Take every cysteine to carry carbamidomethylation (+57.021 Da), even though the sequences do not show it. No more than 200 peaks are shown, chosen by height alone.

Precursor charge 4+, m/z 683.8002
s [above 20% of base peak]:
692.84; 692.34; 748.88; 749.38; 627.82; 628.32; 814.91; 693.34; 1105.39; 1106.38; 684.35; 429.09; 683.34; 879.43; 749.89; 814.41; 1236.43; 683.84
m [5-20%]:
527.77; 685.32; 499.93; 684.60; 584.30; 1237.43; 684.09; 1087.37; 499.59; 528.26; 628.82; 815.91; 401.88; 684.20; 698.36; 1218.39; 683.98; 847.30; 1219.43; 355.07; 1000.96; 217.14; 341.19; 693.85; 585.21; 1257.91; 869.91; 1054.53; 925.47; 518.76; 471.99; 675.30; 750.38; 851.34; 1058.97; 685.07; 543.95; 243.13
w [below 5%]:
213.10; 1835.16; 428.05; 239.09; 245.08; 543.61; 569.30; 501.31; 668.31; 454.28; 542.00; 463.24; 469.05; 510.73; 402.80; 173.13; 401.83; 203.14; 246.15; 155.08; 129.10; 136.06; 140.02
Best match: ATEDGEEDEEMIESIENLEDLKGH 99%
Mods: none; Chemical formula: C111H174N28O50S; Bonds covered: 14 of 23; Protein's organism: Homo sapiens; Order not shown by the fragments: A1-E7, N17-L18, G23-H24
Marked peaks:
m/z 213.10: y2+
m/z 341.19: y3+
m/z 454.28: y4+
m/z 569.30: y5+
m/z 698.36: y6+
m/z 925.47: y8+
m/z 463.24: y8++
m/z 1054.53: y9+
m/z 527.77: y9++
m/z 584.30: y10++
m/z 627.82: y11++
m/z 692.34: y12++
m/z 748.88: y13++
m/z 499.59: y13+++
m/z 814.41: y14++
m/z 1000.96: y17++
m/z 847.30: b8+
m/z 1105.39: b10+
m/z 1236.43: b11+
m/z 518.76: y9-H2O++
m/z 869.91: y15-H2O++
m/z 155.08: b2-H2O+
m/z 585.21: b6-H2O+
m/z 1087.37: b10-H2O+
m/z 1218.39: b11-H2O+
m/z 243.13: internal IE
m/z 245.08: internal ED
m/z 499.93: y13+++ isotope
m/z 528.26: y9++ isotope
m/z 628.32: y11++ isotope
m/z 628.82: y11++ 2nd isotope
m/z 692.84: y12++ isotope
m/z 693.34: y12++ 2nd isotope
m/z 693.85: y12++ 3rd isotope
m/z 749.38: y13++ isotope
m/z 749.89: y13++ 2nd isotope
m/z 814.91: y14++ isotope
m/z 1106.38: b10+ isotope
m/z 1237.43: b11+ isotope

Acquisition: Sample organism: Homo sapiens. Fragmentation mode: HCD.